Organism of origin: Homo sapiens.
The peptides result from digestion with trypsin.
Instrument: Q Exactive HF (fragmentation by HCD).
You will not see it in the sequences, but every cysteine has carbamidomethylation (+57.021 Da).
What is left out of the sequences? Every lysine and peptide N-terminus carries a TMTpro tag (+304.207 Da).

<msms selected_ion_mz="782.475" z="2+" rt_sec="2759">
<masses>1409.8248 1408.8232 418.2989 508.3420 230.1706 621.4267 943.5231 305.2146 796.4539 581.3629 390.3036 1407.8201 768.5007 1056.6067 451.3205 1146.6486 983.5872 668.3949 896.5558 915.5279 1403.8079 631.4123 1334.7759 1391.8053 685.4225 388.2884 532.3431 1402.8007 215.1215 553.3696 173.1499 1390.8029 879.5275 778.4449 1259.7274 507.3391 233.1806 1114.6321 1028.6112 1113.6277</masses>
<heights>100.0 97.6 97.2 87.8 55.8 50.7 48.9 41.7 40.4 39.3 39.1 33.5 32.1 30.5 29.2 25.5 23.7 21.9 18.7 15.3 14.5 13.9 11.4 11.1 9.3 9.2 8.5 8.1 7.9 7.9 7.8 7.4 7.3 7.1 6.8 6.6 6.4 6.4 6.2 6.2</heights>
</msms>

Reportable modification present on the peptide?
No modifications to list.

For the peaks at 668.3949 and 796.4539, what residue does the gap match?
Delta = 128.0590; match: glutamine (Q) (residue mass 128.0586).

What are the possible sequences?
LYSQFLGK
Confidence in the match: very strong
Other contenders: none found

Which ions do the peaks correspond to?
cleaved tag (305.2146), a1 (390.3036), b1 (418.2989), y1 (451.3205), y2 (508.3420), a2 (553.3696), b2 (581.3629), y3 (621.4267), b3 (668.3949), y4 (768.5007), b4-H2O (778.4449), b4 (796.4539), y5-NH3 (879.5275), y5 (896.5558), a5 (915.5279), b5 (943.5231), y6 (983.5872), a6 (1028.6112), b6 (1056.6067), b7 (1113.6277), b7 13C (1114.6321), y7 (1146.6486)

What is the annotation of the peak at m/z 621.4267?
m/z 621.4267, ion y3, the last 3 residues (LGK), charge 1+.

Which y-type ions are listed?
y1, y2, y3, y4, y5, y6 and y7.

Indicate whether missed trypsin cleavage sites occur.
No, none.